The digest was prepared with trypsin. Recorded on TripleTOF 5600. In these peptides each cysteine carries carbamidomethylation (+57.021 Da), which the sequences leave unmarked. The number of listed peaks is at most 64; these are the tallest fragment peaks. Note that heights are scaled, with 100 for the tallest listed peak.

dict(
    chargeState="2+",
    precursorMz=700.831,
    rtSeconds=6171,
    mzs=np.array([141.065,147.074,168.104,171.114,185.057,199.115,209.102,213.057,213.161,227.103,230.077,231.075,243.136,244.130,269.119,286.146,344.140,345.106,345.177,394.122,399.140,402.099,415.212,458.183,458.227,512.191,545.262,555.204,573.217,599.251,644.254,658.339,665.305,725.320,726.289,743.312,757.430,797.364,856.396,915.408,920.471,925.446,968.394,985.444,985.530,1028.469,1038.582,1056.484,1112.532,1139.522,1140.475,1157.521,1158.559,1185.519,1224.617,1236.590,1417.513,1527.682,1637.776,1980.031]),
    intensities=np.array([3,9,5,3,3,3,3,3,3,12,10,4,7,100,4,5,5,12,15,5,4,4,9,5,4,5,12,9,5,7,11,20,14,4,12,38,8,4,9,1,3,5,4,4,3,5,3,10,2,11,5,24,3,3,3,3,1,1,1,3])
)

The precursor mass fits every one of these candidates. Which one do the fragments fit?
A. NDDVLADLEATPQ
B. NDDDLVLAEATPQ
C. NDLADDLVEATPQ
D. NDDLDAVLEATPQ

Option D: NDDLDAVLEATPQ. Compare the matched b and y ions: 12 for A, 11 for B, 10 for C and 15 for D.

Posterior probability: 99%
Fragment ions:
m/z 147.074: y1
m/z 171.114: int(AV)
m/z 213.161: int(VL)
m/z 227.103: y2-17
m/z 230.077: b2
m/z 244.130: y2
m/z 345.106: b3
m/z 345.177: y3
m/z 458.183: b4
m/z 545.262: y5
m/z 555.204: b5-18
m/z 573.217: b5
m/z 644.254: b6
m/z 658.339: y6
m/z 725.320: b7-18
m/z 726.289: b7-17
m/z 743.312: b7
m/z 856.396: b8
m/z 925.446: y9-18
m/z 985.444: b9
m/z 1056.484: b10
m/z 1139.522: b11-18
m/z 1157.521: b11
m/z 1236.590: b12-18